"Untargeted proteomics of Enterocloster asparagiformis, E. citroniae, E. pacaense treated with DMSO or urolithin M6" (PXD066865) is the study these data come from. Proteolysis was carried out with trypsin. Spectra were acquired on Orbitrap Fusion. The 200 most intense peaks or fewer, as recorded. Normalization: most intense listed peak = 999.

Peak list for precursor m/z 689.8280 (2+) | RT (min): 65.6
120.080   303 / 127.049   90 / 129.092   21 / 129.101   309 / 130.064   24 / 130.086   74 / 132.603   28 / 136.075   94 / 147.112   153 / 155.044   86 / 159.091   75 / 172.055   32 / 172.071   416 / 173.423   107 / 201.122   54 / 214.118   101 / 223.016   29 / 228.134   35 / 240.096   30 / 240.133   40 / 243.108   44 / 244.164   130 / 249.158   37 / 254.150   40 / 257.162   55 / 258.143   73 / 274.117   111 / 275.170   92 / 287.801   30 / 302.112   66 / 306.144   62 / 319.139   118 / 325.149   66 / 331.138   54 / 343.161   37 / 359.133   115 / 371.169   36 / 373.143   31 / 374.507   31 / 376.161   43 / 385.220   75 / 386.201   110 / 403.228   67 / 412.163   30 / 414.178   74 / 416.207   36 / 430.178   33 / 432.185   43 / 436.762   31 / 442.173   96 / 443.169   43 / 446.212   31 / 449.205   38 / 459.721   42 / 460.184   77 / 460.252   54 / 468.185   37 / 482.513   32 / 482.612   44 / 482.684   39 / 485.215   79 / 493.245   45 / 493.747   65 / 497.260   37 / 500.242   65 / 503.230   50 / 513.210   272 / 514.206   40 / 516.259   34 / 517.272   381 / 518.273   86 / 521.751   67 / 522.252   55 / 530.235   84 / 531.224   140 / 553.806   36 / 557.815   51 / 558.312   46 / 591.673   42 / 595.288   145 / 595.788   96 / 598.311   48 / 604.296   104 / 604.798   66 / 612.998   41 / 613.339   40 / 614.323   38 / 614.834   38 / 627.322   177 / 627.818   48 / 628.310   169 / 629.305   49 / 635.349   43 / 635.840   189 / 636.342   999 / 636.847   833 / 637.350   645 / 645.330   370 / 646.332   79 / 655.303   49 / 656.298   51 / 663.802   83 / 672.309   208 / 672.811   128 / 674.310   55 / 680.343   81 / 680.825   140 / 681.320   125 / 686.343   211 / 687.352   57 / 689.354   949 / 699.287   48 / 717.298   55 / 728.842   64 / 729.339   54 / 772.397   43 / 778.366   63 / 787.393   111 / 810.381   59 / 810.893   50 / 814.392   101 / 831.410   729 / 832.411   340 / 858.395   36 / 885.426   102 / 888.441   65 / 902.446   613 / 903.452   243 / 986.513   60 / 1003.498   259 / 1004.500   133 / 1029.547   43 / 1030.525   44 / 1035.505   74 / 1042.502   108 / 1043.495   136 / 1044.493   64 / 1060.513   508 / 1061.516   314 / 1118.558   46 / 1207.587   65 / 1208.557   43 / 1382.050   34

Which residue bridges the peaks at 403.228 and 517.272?
The gap equals 114.044 and corresponds to asparagine (N), which has a residue mass of 114.043.

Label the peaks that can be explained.
147.112 -> y1 +K; 275.170 -> y2 +Q; 403.228 -> y3 +Q; 517.272 -> y4 +N; 645.330 -> y5 +Q; 831.410 -> y6 +W; 416.207 -> y6++; 902.446 -> y7 +A; 1003.498 -> y8 +T; 1060.513 -> y9 +G; 1207.587 -> y10 +F; 604.296 -> y10++; 172.071 -> b2 +GN; 319.139 -> b3 +F; 376.161 -> b4 +G; 129.101 -> y1-H2O; 130.086 -> y1-NH3; 257.162 -> y2-H2O; 258.143 -> y2-NH3; 385.220 -> y3-H2O; 386.201 -> y3-NH3; 500.242 -> y4-NH3; 628.310 -> y5-NH3; 814.392 -> y6-NH3; 885.426 -> y7-NH3; 493.245 -> y8-H2O++; 1042.502 -> y9-H2O; 1043.495 -> y9-NH3; 521.751 -> y9-H2O++; 595.288 -> y10-H2O++; 155.044 -> b2-NH3; 302.112 -> b3-NH3; 359.133 -> b4-NH3; 460.184 -> b5-NH3; 530.235 -> b6-H2O; 531.224 -> b6-NH3; 717.298 -> b7-NH3; 680.825 -> parent-H2O++; 243.108 -> internal QN; 306.144 -> internal FGT; 371.169 -> internal QNQ; 120.080 -> imm. F; 159.091 -> imm. W; 518.273 -> y4 M+1; 522.252 -> y9-H2O++ M+1; 595.788 -> y10-H2O++ M+1; 604.798 -> y10++ M+1; 646.332 -> y5 M+1; 832.411 -> y6 M+1; 903.452 -> y7 M+1; 1004.500 -> y8 M+1; 1044.493 -> y9-NH3 M+1; 1061.516 -> y9 M+1

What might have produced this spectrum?
GNFGTAWQNQQK
Conf.: firm

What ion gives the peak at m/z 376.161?
At m/z 376.161: b4, corresponding to the first 4 residues (GNFG), charge 1+.